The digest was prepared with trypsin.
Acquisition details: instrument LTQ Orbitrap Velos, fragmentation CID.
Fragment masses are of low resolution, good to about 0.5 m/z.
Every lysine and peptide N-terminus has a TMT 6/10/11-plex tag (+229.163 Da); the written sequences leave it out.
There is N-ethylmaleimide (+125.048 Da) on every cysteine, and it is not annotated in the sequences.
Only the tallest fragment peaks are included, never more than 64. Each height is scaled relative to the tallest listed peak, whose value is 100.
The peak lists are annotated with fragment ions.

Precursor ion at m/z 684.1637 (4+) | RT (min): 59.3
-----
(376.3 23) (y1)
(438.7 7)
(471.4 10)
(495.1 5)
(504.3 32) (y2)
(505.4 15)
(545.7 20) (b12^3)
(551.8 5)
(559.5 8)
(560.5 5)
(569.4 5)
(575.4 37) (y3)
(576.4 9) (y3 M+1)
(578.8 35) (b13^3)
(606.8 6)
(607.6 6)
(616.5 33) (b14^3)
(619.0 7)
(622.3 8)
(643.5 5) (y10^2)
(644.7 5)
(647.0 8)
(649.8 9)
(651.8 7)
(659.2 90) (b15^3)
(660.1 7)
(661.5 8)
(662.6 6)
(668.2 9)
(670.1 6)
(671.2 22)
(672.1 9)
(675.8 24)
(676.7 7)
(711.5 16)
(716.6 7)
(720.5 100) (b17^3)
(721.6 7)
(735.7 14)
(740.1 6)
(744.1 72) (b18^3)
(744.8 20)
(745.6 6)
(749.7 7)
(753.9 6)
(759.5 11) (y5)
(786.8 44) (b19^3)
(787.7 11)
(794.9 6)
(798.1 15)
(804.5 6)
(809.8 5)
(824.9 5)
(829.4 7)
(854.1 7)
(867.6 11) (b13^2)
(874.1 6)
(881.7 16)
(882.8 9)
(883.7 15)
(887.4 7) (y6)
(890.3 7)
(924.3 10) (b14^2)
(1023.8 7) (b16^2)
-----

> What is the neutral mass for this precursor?
Result 2732.626 Da; calc: (m/z − 1.00728) × 4.

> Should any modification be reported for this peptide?
No, none.

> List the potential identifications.
- SDAAKPLLGHDAVIQALAQK (high)